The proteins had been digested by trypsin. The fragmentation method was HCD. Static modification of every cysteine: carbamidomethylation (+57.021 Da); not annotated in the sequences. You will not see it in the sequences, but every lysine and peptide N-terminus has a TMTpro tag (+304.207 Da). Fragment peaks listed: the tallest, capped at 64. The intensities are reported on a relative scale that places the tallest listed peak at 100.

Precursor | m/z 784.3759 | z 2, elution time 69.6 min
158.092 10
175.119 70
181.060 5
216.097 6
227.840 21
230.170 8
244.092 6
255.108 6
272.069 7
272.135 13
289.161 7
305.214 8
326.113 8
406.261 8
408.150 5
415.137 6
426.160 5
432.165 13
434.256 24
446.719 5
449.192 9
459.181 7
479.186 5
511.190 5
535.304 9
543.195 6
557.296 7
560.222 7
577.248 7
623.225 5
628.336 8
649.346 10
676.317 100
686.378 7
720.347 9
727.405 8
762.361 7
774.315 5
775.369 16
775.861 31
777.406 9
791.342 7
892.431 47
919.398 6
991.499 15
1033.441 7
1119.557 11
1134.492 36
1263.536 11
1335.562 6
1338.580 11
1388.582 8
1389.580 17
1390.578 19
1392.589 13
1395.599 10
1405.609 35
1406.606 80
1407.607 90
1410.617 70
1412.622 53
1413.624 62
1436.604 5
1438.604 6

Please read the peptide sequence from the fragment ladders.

The neutral mass calculated from the precursor m/z 784.3759 and charge 2+ is 1566.737 Da.

y series | from C-terminus | start H2O + H+ (19.018):
y1 175.119: +156.101 = R
y2 289.161: +114.042 = N
y3 449.192: +160.031 = C(+57.02)
y4 577.248: +128.056 = Q
y5 676.317: +99.069 = V
y6 791.342: +115.025 = D
y7 919.398: +128.056 = Q
y8 1033.441: +114.043 = N
y9 1134.492: +101.051 = T
How far from the last y ion to MH+? 433.25 = E with the terminal +304.21

b series, reading in from the N-terminus, initial value a proton (1.007):
b1 434.256: +433.249 = E with the terminal +304.21
b2 535.304: +101.048 = T
b3 649.346: +114.042 = N
b4 777.406: +128.060 = Q
b5 892.431: +115.025 = D
b6 991.499: +99.068 = V
b7 1119.557: +128.058 = Q
Between the last b ion and the whole peptide (MH+ - H2O): 430.18 = a gap that this step does not resolve

The peptide comes out as ETNQDVQCNR, calculated mass 1566.738 Da.

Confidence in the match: 99%
Fragment ions: 175.119 y1; 289.161 y2; 449.192 y3; 577.248 y4; 676.317 y5; 791.342 y6; 919.398 y7; 1033.441 y8; 1134.492 y9; 434.256 b1; 535.304 b2; 649.346 b3; 777.406 b4; 892.431 b5; 991.499 b6; 1119.557 b7; 158.092 y1-NH3; 272.135 y2-NH3; 432.165 y3-NH3; 560.222 y4-NH3; 774.315 y6-NH3; 406.261 a1; 775.369 parent-H2O 2+; 775.861 parent-NH3 2+; 216.097 int(TN); 244.092 int(QD); 459.181 int(TNQD); 305.214 cleaved tag